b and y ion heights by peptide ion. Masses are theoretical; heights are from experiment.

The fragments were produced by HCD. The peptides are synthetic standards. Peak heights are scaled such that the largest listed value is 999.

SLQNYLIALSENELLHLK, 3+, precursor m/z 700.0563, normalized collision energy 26
[949.523:999] [y16++]
[885.493:649] [y15++]
[201.123:539] [b2]
[746.940:390] [y13++]
[690.398:290] [y12++]
[633.856:280] [y11++]
[828.472:240] [y14++]
[1082.584:230] [y9]
[1266.705:170] [y11]
[397.256:130] [y3]
[329.182:120] [b3]
[1195.668:100] [y10]
[598.338:90] [y10++]
[866.509:90] [y7]
[510.340:80] [y4]
[541.796:80] [y9++]
[606.288:80] [b5]
[260.197:70] [y2]
[995.552:70] [y8]
[443.225:60] [b4]
[1379.789:60] [y12]
[623.424:50] [y5]
[903.493:50] [b8]
[147.113:40] [y1]
[719.372:40] [b6]
[752.466:30] [y6]
[832.456:30] [b7]
[433.758:20] [y7++]
[976.528:20] [b17++]
[1492.873:10] [y13]

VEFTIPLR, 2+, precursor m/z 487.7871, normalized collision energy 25
[746.456:999] [y6]
[229.118:629] [b2]
[385.256:380] [y3]
[599.388:330] [y5]
[498.340:160] [y4]
[373.732:100] [y6++]
[875.499:100] [y7]
[376.187:50] [b3]
[477.234:40] [b4]
[175.119:20] [y1]

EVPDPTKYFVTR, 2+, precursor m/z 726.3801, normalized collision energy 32
[506.285:999] [y8++]
[612.325:966] [y10++]
[1011.562:633] [y8]
[685.367:300] [y5]
[1223.642:233] [y10]
[563.798:183] [y9++]
[175.119:166] [y1]
[813.462:150] [y6]
[522.303:133] [y4]
[914.509:133] [y7]
[229.118:100] [b2]
[1126.589:83] [y9]
[661.859:67] [y11++]
[276.167:50] [y2]
[407.235:50] [y6++]
[457.758:50] [y7++]
[375.235:33] [y3]

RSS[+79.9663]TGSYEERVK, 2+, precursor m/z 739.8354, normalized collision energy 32
[531.325:999] [y4]
[1068.532:969] [y9]
[244.140:639] [b2]
[617.248:559] [b10++]
[402.282:420] [y3]
[967.484:420] [y8]
[948.346:330] [b8]
[823.431:180] [y6]
[1235.530:170] [y10]
[1077.388:160] [b9]
[411.139:140] [b3]
[147.113:90] [y1]

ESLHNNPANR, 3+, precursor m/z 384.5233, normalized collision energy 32
[360.199:999] [y3]
[457.252:909] [y4]
[289.162:529] [y2]
[229.130:480] [y4++]
[175.119:230] [y1]
[685.338:110] [y6]
[411.702:80] [y7++]
[343.172:60] [y6++]
[571.295:60] [y5]
[581.268:60] [b5]
[695.311:30] [b6]

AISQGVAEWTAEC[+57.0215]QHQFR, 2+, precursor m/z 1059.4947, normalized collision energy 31
[1562.681:999] [y12]
[1362.601:969] [y10]
[1176.521:879] [y9]
[1075.474:609] [y8]
[1491.643:589] [y11]
[1718.770:340] [y14]
[875.394:310] [y6]
[967.434:300] [y16++]
[1004.437:290] [y7]
[587.305:210] [y4]
[450.246:200] [y3]
[781.844:190] [y12++]
[175.119:180] [y1]
[859.889:170] [y14++]
[185.128:150] [b2]
[457.241:150] [b5]
[715.363:130] [y5]
[1661.749:130] [y13]
[322.187:120] [y2]
[681.804:100] [y10++]
[746.325:90] [y11++]
[923.918:80] [y15++]
[556.309:70] [b6]
[627.346:60] [b7]

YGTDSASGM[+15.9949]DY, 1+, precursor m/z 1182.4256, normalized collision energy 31
[437.167:999] [b4]
[524.199:878] [b5]
[588.197:702] [y5]
[595.236:637] [b6]
[444.144:516] [y3]
[322.140:439] [b3]
[659.234:395] [y6]
[682.268:395] [b7]
[221.092:296] [b2]
[297.108:241] [y2]
[746.266:241] [y7]

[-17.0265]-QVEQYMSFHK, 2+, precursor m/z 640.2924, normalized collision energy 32
[812.376:999] [y6]
[649.313:849] [y5]
[518.272:709] [y4]
[284.172:509] [y2]
[468.209:509] [b4]
[340.150:500] [b3]
[631.272:460] [b5]
[211.108:400] [b2]
[147.113:370] [y1]
[431.240:190] [y3]
[940.435:190] [y7]
[1069.477:90] [y8]
[406.692:50] [y6++]
[470.721:50] [y7++]
[1133.472:40] [b9]

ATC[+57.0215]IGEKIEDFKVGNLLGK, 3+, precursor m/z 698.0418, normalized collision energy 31
[700.435:999] [y7]
[823.959:926] [y15++]
[204.134:779] [y2]
[488.303:682] [y9++]
[601.367:682] [y6]
[333.123:512] [b3]
[880.501:439] [y16++]
[960.517:402] [y17++]
[173.092:341] [b2]
[1117.519:317] [b10]
[317.218:292] [y3]
[147.113:231] [y1]
[828.530:231] [y8]
[414.769:219] [y8++]
[730.927:171] [y13++]
[1219.668:171] [y11]
[975.599:158] [y9]
[1090.625:134] [y10]
[1332.752:110] [y12]
[446.207:97] [b4]
[873.450:97] [b8]
[430.302:85] [y4]
[666.880:85] [y12++]
[610.338:73] [y11++]
[746.379:73] [b13++]
[795.448:73] [y14++]
[1002.492:73] [b9]
[1264.588:73] [b11]
[544.345:61] [y5]
[545.816:61] [y10++]
[632.271:61] [b6]
[760.366:61] [b7]
[503.228:37] [b5]
[831.911:37] [b15++]
[888.453:37] [b16++]
[774.890:24] [b14++]
[1011.040:24] [y18++]
[1392.683:12] [b12]

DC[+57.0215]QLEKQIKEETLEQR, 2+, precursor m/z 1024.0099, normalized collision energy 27
[1015.488:999] [b8]
[966.496:666] [y15++]
[303.178:250] [y2]
[904.437:250] [y7]
[1032.532:250] [y8]
[404.123:166] [b3]
[517.208:166] [b4]
[646.250:166] [b5]
[701.388:166] [y11++]
[775.394:166] [y6]
[1145.616:166] [y9]
[1273.675:166] [y10]
[175.119:83] [y1]
[646.352:83] [y5]
[886.481:83] [y14++]
[902.404:83] [b7]
[1401.770:83] [y11]

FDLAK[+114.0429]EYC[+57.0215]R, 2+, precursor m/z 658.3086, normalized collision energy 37
[940.431:999] [y6]
[627.255:929] [y4]
[869.393:869] [y5]
[263.103:629] [b2]
[498.213:460] [y3]
[1053.515:400] [y7]
[175.119:270] [y1]
[1168.542:210] [y8]
[335.150:190] [y2]
[376.187:180] [b3]
[435.200:90] [y5++]
[470.719:90] [y6++]
[447.224:40] [b4]

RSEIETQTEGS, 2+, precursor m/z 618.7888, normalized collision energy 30
[844.416:999] [b7]
[615.310:869] [b5]
[945.464:509] [b8]
[1074.506:470] [b9]
[716.357:450] [b6]
[163.071:410] [y2]
[486.267:350] [b4]
[473.235:220] [b8++]
[106.050:210] [y1]
[393.162:180] [y4]
[358.682:120] [b6++]
[292.114:90] [y3]
[373.183:80] [b3]
[422.712:80] [b7++]
[1131.528:60] [b10]

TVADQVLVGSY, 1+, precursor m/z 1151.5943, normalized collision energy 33
[614.314:999] [b6]
[515.246:793] [b5]
[201.123:543] [b2]
[387.187:441] [b4]
[727.398:338] [b7]
[272.160:250] [b3]
[326.135:206] [y3]
[182.081:103] [y1]
[269.113:103] [y2]
[538.287:88] [y5]
[826.467:73] [b8]
[425.203:29] [y4]
[637.356:29] [y6]
[883.488:15] [b9]

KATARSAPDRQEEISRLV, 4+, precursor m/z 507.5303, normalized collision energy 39
[633.673:999] [y17+++]
[609.994:290] [y16+++]
[565.320:150] [y9++]
[671.360:90] [y11++]
[750.394:70] [y13++]
[474.303:60] [y4]
[587.388:60] [y5]
[637.345:60] [b17+++]
[716.430:50] [y6]
[118.086:30] [y1]
[576.311:30] [y15+++]
[706.878:30] [y12++]
[845.473:30] [y7]
[231.170:20] [y2]
[487.269:20] [y8++]
[622.833:20] [y10++]
[973.531:20] [y8]
[449.741:10] [b9++]
[547.617:10] [b15+++]